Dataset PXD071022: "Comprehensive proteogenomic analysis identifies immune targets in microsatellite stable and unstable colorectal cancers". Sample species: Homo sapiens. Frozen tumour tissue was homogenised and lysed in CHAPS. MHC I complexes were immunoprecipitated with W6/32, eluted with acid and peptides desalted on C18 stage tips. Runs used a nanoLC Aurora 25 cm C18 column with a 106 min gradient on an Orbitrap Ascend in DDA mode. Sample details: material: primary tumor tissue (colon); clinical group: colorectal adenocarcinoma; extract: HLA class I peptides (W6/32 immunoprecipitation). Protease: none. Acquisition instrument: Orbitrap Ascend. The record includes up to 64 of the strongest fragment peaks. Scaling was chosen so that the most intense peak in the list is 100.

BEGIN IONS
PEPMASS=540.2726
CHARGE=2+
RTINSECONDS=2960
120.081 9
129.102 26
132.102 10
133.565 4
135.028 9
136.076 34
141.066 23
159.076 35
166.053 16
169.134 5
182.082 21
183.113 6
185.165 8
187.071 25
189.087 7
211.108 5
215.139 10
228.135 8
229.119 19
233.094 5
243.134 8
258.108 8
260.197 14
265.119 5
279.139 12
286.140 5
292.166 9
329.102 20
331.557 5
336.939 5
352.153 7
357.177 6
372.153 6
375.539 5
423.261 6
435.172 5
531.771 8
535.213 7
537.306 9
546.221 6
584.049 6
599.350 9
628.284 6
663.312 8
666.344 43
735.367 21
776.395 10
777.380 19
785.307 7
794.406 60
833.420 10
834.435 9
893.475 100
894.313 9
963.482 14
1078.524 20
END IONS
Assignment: GEVQENYKL - almost certain, 99%
Mods: none
Elemental formula: C47H74N12O17
Monoisotopic mass: 1078.5295 Da
Intensity explained: 55%
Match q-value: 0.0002
Source protein: Zinc finger protein 827 (ZNF827, Q17R98)
Organism: Homo sapiens
Neutral mass: 1078.531 Da
Assignments: 132.102 [y(1)], 260.197 [y(2)], 423.261 [y(3)], 537.306 [y(4)], 666.344 [y(5)], 794.406 [y(6)], 893.475 [y(7)], 187.071 [b(2)], 286.140 [b(3)], 776.395 [y(6)-H2O], 777.380 [y(6)-NH3], 159.076 [a(2)], 211.108 [int EV-H2O], 228.135 [int VQ], 229.119 [int EV], 258.108 [int QE], 292.166 [int YK], 357.177 [int EVQ], 372.153 [int QEN], 535.213 [int QENY], 136.076 [Y immonium]